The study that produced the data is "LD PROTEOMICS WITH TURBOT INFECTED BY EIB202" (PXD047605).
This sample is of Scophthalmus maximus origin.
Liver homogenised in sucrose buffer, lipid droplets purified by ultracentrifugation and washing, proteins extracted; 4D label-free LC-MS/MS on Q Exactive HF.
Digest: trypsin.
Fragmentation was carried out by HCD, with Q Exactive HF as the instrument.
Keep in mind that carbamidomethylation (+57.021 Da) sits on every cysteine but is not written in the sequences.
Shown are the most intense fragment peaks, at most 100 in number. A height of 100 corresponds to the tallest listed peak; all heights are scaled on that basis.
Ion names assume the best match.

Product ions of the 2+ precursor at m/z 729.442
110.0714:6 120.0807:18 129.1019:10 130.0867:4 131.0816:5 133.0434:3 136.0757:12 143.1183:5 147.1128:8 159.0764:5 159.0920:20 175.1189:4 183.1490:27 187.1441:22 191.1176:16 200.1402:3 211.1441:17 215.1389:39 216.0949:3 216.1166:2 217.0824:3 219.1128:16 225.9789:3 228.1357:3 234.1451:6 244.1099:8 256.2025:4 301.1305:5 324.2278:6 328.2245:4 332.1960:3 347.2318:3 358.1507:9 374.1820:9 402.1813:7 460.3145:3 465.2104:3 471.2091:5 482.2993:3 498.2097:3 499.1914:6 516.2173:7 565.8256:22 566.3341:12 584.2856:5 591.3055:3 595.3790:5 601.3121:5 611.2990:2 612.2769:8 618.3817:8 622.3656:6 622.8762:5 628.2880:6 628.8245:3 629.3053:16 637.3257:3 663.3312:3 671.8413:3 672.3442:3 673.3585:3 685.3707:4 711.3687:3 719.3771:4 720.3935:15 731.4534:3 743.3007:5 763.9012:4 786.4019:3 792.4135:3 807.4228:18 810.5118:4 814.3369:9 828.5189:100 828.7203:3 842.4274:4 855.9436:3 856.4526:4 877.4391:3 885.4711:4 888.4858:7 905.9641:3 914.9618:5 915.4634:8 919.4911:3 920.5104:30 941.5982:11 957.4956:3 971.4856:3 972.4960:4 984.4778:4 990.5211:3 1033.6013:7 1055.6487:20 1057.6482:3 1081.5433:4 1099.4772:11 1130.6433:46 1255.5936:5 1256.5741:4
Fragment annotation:
mz,ion
147.1128,y1+
720.3935,y6+
807.4228,y7+
920.5104,y8+
1033.6013,y9+
1130.6433,y10+
565.8256,y10++
622.3656,y11++
215.1389,b2+
328.2245,b3+
129.1019,y1-H2O+
130.0867,y1-NH3+
187.1441,a2+
324.2278,internal LLP
136.0757,immonium Y
Ranking:
1. TLLPILSPDYVVK (confidence 90%)
Monoisotopic mass: 1456.8541 Da
Intensity explained: 30%
Bond coverage: 7 of 12
Neutral mass: 1456.869 Da
Termini: one end was not made by the enzyme
Order taken from the database: T1-L2, P8-V12